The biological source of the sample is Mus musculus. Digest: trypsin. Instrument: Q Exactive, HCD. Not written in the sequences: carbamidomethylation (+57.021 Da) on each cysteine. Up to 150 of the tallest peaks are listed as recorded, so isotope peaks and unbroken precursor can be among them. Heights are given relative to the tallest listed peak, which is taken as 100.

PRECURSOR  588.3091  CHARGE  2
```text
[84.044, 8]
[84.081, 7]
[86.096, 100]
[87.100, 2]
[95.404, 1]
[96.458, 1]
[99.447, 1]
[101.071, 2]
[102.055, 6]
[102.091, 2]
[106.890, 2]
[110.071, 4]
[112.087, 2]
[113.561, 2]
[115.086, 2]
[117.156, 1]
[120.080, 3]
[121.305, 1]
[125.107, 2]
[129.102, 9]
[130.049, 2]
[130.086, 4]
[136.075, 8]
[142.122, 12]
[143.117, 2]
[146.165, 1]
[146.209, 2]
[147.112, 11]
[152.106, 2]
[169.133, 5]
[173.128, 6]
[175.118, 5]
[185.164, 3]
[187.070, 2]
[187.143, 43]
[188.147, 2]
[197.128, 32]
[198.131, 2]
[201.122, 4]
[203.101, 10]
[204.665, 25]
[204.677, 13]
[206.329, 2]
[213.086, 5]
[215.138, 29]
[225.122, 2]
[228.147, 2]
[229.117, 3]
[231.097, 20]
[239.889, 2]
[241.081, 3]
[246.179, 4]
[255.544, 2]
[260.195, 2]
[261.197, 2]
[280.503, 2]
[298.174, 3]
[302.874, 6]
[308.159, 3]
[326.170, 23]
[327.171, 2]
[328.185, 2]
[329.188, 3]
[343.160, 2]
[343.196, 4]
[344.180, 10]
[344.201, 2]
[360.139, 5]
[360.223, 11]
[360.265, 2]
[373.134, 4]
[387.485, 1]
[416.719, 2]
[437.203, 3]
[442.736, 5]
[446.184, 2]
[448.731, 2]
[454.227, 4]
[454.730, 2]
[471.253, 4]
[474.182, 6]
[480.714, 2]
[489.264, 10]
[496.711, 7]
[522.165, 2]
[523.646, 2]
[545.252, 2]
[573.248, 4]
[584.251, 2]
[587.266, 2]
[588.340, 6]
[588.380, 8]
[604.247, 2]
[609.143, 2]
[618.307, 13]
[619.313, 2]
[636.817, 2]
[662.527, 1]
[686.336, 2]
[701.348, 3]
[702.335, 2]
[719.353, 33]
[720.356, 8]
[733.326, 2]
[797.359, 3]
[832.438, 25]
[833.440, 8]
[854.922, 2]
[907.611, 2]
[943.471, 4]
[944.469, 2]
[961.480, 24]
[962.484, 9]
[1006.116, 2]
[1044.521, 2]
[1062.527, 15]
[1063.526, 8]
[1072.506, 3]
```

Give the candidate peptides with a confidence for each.
ITELTEENVK
How sure: 99%

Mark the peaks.
- 84.044: imm E-H2O
- 84.081: imm K-NH3
- 86.096: imm L/I
- 87.100: imm L/I M+1
- 102.055: imm E
- 129.102: y1-H2O
- 130.086: y1-NH3
- 147.112: y1
- 187.143: a2
- 188.147: a2 M+1
- 197.128: b2-H2O
- 198.131: b2-H2O M+1
- 203.101: int. TE-CO
- 213.086: int. TE-H2O
- 215.138: b2
- 231.097: int. TE
- 246.179: y2
- 326.170: b3-H2O
- 327.171: b3-H2O M+1
- 343.160: int. ENV
- 343.196: y3-NH3
- 344.180: b3
- 344.201: y3-NH3 M+1
- 360.139: int. TEE
- 360.223: y3
- 373.134: int. EEN
- 416.719: y7++
- 471.253: y4-H2O
- 474.182: int. TEEN
- 489.264: y4
- 618.307: y5
- 619.313: y5 M+1
- 701.348: y6-H2O
- 719.353: y6
- 720.356: y6 M+1
- 832.438: y7
- 833.440: y7 M+1
- 943.471: y8-H2O
- 944.469: y8-H2O M+1
- 961.480: y8
- 962.484: y8 M+1
- 1044.521: y9-H2O
- 1062.527: y9
- 1063.526: y9 M+1

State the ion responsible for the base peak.
You are looking at imm L/I at m/z 86.096, which corresponds to the immonium ion of leucine or isoleucine.

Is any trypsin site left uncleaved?
Missed sites: 0.

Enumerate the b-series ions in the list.
b2 and b3.

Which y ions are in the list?
y1, y2, y3, y4, y5, y6, y7, y8 and y9.